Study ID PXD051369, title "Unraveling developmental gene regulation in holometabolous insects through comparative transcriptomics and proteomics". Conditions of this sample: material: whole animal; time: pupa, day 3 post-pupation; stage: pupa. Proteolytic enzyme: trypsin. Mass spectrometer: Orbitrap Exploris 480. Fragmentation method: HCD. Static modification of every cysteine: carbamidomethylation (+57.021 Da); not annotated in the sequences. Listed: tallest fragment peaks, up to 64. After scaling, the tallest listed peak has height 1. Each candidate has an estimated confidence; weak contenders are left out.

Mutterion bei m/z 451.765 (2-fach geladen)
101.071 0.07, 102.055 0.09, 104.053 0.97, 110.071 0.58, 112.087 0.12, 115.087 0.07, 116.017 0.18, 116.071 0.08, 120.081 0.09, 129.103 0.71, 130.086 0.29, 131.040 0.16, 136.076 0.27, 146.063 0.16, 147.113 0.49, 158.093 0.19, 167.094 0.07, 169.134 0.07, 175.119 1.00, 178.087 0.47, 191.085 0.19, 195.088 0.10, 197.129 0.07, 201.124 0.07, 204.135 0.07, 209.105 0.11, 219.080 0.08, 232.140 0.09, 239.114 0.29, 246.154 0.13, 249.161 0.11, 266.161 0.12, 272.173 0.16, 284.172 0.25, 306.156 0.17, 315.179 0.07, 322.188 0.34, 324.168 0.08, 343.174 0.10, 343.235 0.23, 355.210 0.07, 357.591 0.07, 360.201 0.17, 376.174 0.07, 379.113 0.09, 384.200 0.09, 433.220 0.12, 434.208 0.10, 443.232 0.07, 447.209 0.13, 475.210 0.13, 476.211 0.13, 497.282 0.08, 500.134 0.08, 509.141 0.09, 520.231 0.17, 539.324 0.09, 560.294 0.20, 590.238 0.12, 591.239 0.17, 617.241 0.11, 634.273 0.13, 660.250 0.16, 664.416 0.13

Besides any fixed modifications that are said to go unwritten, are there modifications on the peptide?
No modification to report.

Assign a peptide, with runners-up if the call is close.
THHAIPVK [secure, 99%]

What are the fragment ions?
147.113 is y1, 343.235 is y3, 664.416 is y6, 239.114 is b2, 376.174 is b3, 447.209 is b4, 560.294 is b5, 129.103 is y1-H2O, 130.086 is y1-NH3, 322.188 is int(HAI), 110.071 is imm H

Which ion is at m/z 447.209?
m/z 447.209 is labelled b4, which refers to the first 4 residues (THHA), charge 1+.